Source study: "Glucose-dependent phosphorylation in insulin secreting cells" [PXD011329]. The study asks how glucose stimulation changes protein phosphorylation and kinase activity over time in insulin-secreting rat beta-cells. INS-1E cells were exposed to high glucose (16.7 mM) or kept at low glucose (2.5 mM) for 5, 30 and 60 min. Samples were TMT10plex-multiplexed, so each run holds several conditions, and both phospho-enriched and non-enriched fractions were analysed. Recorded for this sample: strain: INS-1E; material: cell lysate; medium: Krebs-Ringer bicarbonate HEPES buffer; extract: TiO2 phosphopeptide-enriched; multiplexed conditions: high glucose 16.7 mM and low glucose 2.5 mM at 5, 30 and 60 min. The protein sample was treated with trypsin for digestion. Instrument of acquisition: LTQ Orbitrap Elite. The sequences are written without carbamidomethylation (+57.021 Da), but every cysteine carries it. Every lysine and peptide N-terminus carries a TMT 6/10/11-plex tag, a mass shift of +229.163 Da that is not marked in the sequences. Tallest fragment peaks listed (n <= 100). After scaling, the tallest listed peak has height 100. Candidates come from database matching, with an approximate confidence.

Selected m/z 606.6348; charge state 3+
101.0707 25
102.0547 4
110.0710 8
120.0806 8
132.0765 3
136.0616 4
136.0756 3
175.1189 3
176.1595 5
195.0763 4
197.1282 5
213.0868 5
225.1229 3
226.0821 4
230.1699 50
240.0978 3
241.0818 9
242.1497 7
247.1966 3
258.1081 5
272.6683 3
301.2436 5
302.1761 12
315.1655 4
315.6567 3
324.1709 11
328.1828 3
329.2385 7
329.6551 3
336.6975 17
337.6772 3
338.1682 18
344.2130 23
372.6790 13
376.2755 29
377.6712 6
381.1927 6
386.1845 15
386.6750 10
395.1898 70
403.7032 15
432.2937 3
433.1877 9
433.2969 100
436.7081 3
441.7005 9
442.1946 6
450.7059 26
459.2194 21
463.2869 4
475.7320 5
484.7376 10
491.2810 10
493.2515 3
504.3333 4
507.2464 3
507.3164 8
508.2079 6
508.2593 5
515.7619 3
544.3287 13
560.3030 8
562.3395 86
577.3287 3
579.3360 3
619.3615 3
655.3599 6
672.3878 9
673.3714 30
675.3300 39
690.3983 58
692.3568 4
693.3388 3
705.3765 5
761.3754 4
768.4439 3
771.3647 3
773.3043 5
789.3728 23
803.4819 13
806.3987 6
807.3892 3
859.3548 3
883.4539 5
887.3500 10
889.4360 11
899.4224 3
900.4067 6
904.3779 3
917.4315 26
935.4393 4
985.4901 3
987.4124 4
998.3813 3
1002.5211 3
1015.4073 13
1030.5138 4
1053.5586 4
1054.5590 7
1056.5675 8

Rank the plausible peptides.
  NFS[+79.9663]DNQLQEGK, probability 99%

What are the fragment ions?
376.2755 -> y1 | 433.2969 -> y2 | 562.3395 -> y3 | 690.3983 -> y4 | 803.4819 -> y5 | 344.2130 -> b1 | 491.2810 -> b2 | 773.3043 -> b4 | 887.3500 -> b5 | 1015.4073 -> b6 | 544.3287 -> y3-H2O | 272.6683 -> y3-H2O^2 | 672.3878 -> y4-H2O | 673.3714 -> y4-NH3 | 336.6975 -> y4-H2O^2 | 560.3030 -> b3-H3PO4 | 675.3300 -> b4-H3PO4 | 789.3728 -> b5-H3PO4 | 917.4315 -> b6-H3PO4 | 998.3813 -> b6-NH3 | 1030.5138 -> b7-H3PO4 | 463.2869 -> a2 | 859.3548 -> a5 | 987.4124 -> a6 | 240.0978 -> int QE-H2O | 242.1497 -> int QL | 258.1081 -> int QE | 101.0707 -> imm. Q | 102.0547 -> imm. E | 120.0806 -> imm. F | 230.1699 -> intact tag

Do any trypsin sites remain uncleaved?
Zero missed sites.

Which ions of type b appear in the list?
b1, b2, b4, b5 and b6.